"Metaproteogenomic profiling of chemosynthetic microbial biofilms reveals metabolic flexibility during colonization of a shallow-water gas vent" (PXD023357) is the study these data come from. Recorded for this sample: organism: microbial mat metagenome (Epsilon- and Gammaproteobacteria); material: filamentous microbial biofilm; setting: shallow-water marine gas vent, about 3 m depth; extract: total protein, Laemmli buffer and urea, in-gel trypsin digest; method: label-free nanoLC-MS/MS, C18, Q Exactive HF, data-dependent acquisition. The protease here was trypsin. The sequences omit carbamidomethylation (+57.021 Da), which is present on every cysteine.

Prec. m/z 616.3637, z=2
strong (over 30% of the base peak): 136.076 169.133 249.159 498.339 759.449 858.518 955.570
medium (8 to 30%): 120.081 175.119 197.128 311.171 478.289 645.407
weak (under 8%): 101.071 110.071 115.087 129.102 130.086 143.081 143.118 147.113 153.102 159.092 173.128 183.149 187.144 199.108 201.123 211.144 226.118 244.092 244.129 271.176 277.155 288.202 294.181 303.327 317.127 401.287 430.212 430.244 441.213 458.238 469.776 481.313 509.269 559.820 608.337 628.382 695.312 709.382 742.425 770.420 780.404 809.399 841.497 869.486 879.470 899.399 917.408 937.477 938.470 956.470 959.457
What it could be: {"LYPVNFPLLR": "99%"}
Modified residues: none
Chemical formula: C61H94N14O13
Precursor error: +0.3 ppm
Matched intensity: 84%
Bonds covered: 9 of 9
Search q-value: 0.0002
Assignments: 759.449 [y6+]; 955.570 [y8+]; 169.133 [int PV-CO]; 136.076 [Imm-Y]; 498.339 [y4+]; 249.159 [a2+]; 858.518 [y7+]; 197.128 [int PV]; 645.407 [y5+]; 478.289 [y8++]; 311.171 [int PVN]; 120.081 [Imm-F]; 175.119 [y1+]; 277.155 [b2+]; 481.313 [y4-NH3+]; 742.425 [y6-NH3+]; 469.776 [y8-NH3++]; 458.238 [int PVNF]; 559.820 [y9++]; 183.149 [int PL-CO]; 401.287 [y3+]; 841.497 [y7-NH3+]; 288.202 [y2+]; 211.144 [int PL]; 628.382 [y5-NH3+]; 271.176 [y2-NH3+]